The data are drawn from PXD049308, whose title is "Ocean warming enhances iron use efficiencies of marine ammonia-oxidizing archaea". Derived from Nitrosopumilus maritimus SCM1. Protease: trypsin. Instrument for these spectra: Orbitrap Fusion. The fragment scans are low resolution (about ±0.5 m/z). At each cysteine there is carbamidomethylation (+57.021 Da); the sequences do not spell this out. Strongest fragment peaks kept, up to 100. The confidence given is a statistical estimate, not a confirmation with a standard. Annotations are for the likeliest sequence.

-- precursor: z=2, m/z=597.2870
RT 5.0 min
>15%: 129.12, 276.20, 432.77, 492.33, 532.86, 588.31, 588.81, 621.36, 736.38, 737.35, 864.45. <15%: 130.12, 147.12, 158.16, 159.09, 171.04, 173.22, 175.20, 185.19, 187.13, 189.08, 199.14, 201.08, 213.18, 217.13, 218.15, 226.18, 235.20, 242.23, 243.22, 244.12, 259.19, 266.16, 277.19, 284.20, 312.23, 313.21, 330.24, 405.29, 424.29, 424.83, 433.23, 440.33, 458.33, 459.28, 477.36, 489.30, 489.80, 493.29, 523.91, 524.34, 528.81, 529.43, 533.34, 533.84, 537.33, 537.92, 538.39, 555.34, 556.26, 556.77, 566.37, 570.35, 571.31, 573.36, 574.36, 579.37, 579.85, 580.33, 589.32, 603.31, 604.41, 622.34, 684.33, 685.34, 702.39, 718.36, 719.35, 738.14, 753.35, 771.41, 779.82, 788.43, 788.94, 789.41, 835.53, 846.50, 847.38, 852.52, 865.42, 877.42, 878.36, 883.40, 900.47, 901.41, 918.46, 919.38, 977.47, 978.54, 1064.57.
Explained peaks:
- y1, 175.20
- a2, 189.08
- b2-H2O, 199.14
- b2, 217.13
- y2, 276.20
- b3-H2O, 312.23
- y3, 405.29
- y7(2+), 432.77
- y8(2+), 489.30
- y4, 492.33
- y4 M+1, 493.29
- y9(2+), 532.86
- b5-H2O, 555.34
- b5, 573.36
- b5 M+1, 574.36
- precursor-H2O(2+), 588.31
- y5-H2O, 603.31
- y5-NH3, 604.41
- y5, 621.36
- y5 M+1, 622.34
- b6-H2O, 684.33
- b6, 702.39
- y6-H2O, 718.36
- y6, 736.38
- y6 M+1, 737.35
- b7-H2O, 771.41
- b7, 789.41
- y7, 864.45
- y7 M+1, 865.42
- b8-H2O, 900.47
- b8, 918.46
- b8 M+1, 919.38
- y8, 977.47
- y8 M+1, 978.54
Best match: ESLKDESETR 99%
Modifications: none | Formula: C47H80N14O22 | Calculated monoisotopic mass: 1192.5572 Da | Matched intensity: 62% | Cleavages seen: 9 of 9 | Organism: Nitrosopumilus maritimus | Precursor neutral mass: 1192.559 Da